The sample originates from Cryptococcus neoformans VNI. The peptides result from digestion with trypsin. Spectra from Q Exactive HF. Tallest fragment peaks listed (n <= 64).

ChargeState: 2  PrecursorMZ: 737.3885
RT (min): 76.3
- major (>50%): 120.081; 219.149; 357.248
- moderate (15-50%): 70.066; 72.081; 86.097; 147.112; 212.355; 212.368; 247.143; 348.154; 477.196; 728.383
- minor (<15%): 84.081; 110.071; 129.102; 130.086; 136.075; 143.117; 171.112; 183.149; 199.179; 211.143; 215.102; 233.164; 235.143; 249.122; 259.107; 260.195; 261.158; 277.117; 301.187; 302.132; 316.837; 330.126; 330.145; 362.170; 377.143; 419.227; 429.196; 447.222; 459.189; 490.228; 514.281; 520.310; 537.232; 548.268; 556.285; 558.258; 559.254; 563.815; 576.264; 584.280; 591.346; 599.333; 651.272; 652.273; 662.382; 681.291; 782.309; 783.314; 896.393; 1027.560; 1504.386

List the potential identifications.
EFAVHDIAAYPIK
Estimated confidence: 99%

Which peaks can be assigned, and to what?
147.112: y1
260.195: y2
357.248: y3
520.310: y4
591.346: y5
662.382: y6
1027.560: y9
514.281: y9++
563.815: y10++
599.333: y11++
277.117: b2
348.154: b3
447.222: b4
584.280: b5
129.102: y1-H2O
130.086: y1-NH3
259.107: b2-H2O
330.145: b3-H2O
681.291: b6-H2O
249.122: a2
419.227: a4
556.285: a5
728.383: parent-H2O++
143.117: int. AV-CO
171.112: int. AV
183.149: int. PI-CO
211.143: int. PI
70.066: imm. P
72.081: imm. V
84.081: imm. K-NH3
86.097: imm. L/I
110.071: imm. H
120.081: imm. F
136.075: imm. Y
Another precursor seems to contribute: FVDDVLMNGEGM[Oxidation]K, 2+, precursor 735.83. Ions: b2 247.143, b3 362.170, b4 477.196, y5 537.232, b5 576.264, y6 651.272, y7 782.309